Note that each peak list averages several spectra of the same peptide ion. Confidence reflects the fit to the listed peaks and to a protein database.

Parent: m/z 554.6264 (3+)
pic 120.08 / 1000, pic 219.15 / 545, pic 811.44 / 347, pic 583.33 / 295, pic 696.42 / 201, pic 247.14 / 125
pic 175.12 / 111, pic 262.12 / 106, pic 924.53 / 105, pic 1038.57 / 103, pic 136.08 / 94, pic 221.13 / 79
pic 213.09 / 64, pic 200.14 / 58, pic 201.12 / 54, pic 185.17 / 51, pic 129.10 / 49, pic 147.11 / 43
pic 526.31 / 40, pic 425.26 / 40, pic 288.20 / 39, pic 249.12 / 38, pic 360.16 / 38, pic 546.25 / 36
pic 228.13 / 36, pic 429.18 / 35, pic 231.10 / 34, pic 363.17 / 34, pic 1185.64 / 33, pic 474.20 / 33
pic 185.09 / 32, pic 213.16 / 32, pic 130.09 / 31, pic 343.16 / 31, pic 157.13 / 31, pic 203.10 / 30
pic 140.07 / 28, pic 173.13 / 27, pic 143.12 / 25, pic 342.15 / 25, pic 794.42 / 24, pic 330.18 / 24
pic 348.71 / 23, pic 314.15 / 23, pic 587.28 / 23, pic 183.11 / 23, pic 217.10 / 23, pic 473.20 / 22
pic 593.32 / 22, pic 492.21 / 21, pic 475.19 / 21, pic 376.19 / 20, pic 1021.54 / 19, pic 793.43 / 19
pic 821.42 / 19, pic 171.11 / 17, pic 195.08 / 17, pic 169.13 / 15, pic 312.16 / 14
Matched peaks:
  175.12 y1
  288.20 y2
  425.26 y3
  526.31 y4
  583.33 y5
  696.42 y6
  348.71 y6 2+
  811.44 y7
  924.53 y8
  1038.57 y9
  1185.64 y10
  593.32 y10 2+
  247.14 b2
  376.19 b3
  793.43 y7-H2O
  794.42 y7-NH3
  1021.54 y9-NH3
  219.15 a2
  143.12 int IG-CO
  171.11 int IG
  200.14 int NI-CO
  203.10 int ET-CO
  213.09 int ET-H2O
  221.13 int TF-CO
  228.13 int NI
  231.10 int ET
  249.12 int TF
  262.12 int FN
  343.16 int NID
  363.17 int TFN
  492.21 int ETFN
  120.08 imm. F
Match: FVETFNIDIGTHIR
Estimated confidence: 99%
Runners-up: -
Mods: none
Calculated monoisotopic mass: 1660.8573 Da
Residues the ladder does not order: F1-V2

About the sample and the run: In terms of species, the sample is from Escherichia coli. The spectra were recorded with HCD fragmentation.